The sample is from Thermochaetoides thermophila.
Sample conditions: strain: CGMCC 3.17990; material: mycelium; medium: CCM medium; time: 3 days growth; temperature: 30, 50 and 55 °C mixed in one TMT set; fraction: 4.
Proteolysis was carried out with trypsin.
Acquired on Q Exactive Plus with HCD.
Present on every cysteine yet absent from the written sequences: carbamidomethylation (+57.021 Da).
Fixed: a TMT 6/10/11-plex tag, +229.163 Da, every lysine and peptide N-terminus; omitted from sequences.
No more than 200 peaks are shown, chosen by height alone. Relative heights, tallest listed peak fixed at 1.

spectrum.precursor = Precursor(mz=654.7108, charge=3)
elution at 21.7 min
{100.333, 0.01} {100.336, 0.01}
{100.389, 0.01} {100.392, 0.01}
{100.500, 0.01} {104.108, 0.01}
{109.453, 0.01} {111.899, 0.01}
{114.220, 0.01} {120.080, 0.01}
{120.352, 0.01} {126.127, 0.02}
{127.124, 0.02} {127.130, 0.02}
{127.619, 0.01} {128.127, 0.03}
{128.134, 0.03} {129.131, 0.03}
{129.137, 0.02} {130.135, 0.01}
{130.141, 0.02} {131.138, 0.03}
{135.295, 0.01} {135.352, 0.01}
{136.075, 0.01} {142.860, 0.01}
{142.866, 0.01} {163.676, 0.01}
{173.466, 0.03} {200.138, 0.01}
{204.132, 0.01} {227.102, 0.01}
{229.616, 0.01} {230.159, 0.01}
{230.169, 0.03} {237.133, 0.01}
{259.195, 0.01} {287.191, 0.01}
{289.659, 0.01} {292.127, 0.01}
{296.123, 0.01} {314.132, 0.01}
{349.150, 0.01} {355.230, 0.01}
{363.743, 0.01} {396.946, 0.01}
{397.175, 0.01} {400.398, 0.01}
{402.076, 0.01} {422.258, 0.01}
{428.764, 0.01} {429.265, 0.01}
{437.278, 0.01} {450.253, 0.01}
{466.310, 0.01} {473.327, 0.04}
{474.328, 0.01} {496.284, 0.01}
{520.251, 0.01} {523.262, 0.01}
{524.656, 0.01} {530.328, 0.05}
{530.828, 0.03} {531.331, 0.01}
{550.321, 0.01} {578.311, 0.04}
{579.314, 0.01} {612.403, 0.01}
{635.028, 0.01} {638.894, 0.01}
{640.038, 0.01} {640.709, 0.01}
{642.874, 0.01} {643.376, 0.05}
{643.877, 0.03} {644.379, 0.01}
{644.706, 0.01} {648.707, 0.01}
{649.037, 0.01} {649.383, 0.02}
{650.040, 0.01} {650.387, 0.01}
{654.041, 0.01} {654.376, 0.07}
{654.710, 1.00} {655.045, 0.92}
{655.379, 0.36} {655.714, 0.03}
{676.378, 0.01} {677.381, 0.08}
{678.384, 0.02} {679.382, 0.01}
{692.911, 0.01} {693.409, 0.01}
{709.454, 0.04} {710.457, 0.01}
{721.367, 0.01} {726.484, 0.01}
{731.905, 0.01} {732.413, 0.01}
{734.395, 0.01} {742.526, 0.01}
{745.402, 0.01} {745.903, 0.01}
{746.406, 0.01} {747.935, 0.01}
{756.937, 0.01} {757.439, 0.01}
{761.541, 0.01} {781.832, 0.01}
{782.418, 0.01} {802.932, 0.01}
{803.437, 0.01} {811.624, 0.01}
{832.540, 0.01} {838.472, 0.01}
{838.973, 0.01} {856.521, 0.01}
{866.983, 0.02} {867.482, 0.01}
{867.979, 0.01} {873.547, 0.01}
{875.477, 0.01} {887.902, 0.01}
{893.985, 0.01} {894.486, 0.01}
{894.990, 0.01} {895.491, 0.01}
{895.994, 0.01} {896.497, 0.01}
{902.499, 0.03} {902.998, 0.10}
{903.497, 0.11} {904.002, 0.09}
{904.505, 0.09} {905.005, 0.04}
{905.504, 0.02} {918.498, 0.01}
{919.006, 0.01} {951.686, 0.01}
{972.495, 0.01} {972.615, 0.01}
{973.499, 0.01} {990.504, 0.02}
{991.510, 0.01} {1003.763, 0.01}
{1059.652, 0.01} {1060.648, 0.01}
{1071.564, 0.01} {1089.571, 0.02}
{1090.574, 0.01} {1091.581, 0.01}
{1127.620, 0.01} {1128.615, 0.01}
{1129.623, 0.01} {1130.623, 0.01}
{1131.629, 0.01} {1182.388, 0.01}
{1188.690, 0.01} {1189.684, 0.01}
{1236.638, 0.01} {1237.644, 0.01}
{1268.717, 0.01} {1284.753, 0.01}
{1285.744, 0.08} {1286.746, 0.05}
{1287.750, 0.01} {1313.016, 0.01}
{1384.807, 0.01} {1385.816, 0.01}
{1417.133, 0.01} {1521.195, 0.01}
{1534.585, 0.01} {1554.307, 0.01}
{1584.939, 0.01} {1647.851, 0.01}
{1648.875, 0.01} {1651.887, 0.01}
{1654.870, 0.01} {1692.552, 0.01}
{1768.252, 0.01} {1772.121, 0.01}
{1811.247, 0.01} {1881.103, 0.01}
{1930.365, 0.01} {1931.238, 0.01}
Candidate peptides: {"GYQVPESVFPRPK": "99%"}
Mods: only the fixed ones
Calculated monoisotopic mass: 1961.1140 Da
Explained intensity: 79%
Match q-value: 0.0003
Protein match: Probable alpha/beta-glucosidase agdC (CTHT_0050770, G0SD45)
Organism: Chaetomium thermophilum
Peaks accounted for: immonium F 120.080, reporter ion 126.127, reporter ion 127.124, reporter ion 127.130, reporter ion 128.127, reporter ion 128.134, reporter ion 129.131, reporter ion 129.137, reporter ion 130.135, reporter ion 130.141, reporter ion 131.138, immonium Y 136.075, int(PE) 227.102, tag ion 230.169, a1 259.195, b1 287.191, int(YQ) 292.127, int(PES-H2O) 296.123, int(PES) 314.132, y4-NH3^2 355.230, y4^2 363.743, a2 422.258, y5-NH3^2 428.764, y5-NH3^2 iso1 429.265, y5^2 437.278, b2 450.253, y2 473.327, y2 iso1 474.328, y7^2 530.328, y7^2 iso1 530.828, y7^2 iso2 531.331, a3 550.321, b3 578.311, b3 iso1 579.314, y3-NH3 612.403, y9^2 643.376, y9^2 iso1 643.877, y9^2 iso2 644.379, prec-H2O^3 648.707, prec-H2O^3 iso1 649.037, a4 649.383, a4 iso1 650.387, prec^3 654.710, prec^3 iso1 655.045, prec^3 iso2 655.379, prec^3 iso3 655.714, b4 677.381, b4 iso1 678.384, b4 iso2 679.382, y10^2 692.911, y10^2 iso1 693.409, y4-NH3 709.454, y4-NH3 iso1 710.457, y4 726.484, b11^2 745.402, b11^2 iso1 745.903, b11^2 iso2 746.406, y11-H2O^2 747.935, y11^2 756.937, y11^2 iso1 757.439, y12^2 838.472, y12^2 iso1 838.973, y5-NH3 856.521, y5 873.547, b7-H2O 972.495, y6 972.615, b7-H2O iso1 973.499, b7 990.504, b7 iso1 991.510, y7 1059.652, y7 iso1 1060.648, b8-H2O 1071.564, b8 1089.571, b8 iso1 1090.574, b8 iso2 1091.581, y8 1188.690, y8 iso1 1189.684, b9 1236.638, b9 iso1 1237.644, y9-NH3 1268.717, y9 1285.744, y9 iso1 1286.746, y9 iso2 1287.750, y10 1384.807, y10 iso1 1385.816